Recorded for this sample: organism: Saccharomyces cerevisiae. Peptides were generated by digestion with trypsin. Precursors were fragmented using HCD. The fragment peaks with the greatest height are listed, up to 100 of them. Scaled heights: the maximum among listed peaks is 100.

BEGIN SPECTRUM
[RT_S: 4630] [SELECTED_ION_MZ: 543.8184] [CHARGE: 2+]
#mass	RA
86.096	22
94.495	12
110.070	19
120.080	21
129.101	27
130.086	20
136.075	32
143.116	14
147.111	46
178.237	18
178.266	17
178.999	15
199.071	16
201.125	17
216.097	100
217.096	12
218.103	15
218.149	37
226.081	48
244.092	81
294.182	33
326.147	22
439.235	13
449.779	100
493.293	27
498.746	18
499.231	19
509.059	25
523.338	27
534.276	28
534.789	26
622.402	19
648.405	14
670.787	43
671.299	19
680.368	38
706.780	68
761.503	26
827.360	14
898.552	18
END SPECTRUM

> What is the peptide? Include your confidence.
TSHIQLIFK
Assignment confidence: almost certain, 99%

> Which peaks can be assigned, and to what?
  449.779 y7²⁺
  147.111 y1
  680.368 b6
  294.182 y2
  129.101 y1-H2O
  493.293 y8²⁺
  761.503 y6
  326.147 b3
  86.096 immonium L/I
  120.080 immonium F
  130.086 y1-NH3
  110.070 immonium H
  898.552 y7
  648.405 y5
  439.235 b4